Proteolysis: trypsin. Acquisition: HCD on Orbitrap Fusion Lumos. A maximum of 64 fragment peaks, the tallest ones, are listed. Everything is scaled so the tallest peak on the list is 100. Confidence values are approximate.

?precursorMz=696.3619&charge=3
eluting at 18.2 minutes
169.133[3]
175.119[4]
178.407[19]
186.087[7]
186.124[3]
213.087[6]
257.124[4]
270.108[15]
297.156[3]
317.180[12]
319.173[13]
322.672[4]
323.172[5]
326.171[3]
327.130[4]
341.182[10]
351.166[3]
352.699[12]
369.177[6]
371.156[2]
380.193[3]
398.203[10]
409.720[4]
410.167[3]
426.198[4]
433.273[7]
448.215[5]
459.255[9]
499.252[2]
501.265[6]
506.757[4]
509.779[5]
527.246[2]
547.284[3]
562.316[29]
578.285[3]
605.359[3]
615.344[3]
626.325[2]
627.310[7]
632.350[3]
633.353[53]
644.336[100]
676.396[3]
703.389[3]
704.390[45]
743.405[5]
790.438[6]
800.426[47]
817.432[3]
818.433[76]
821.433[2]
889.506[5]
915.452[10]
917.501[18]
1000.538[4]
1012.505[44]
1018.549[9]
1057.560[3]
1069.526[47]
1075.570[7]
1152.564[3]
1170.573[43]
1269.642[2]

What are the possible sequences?
1. (+304.21)-GAEAANVTGPDGVPVEGSR | 0.99

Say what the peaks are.
644.34 y6, 818.43 b6, 633.35 b4, 1069.53 y11, 800.43 y8, 704.39 b5, 1012.51 y10, 1170.57 y12, 562.32 b3, 917.50 b7, 270.11 int(GPD), 319.17 y3, 915.45 y9, 1018.55 b8, 627.31 y6-NH3, 1075.57 b9, 433.27 b2, 186.09 int(AN), 213.09 int(PD), 790.44 a6, 369.18 int(PDGV), 448.22 y4, 743.41 y7, 889.51 a7, 327.13 int(GPDG), 175.12 y1, 506.76 y10 2+, 322.67 y6 2+, 1000.54 b8-H2O, 257.12 int(AAN), 547.28 y5, 605.36 a4, 676.40 a5, 1152.56 y12-H2O, 326.17 int(PVE), 1057.56 b9-H2O, 615.34 b4-H2O, 626.33 y6-H2O, 1269.64 y13, 371.16 int(TGPD)

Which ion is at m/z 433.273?
m/z 433.273 is assigned as b2, that is, the first 2 residues (GA), charge 1+.

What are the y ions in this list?
y1, y3, y4, y5, y6, y7, y8, y9, y10, y11, y12 and y13.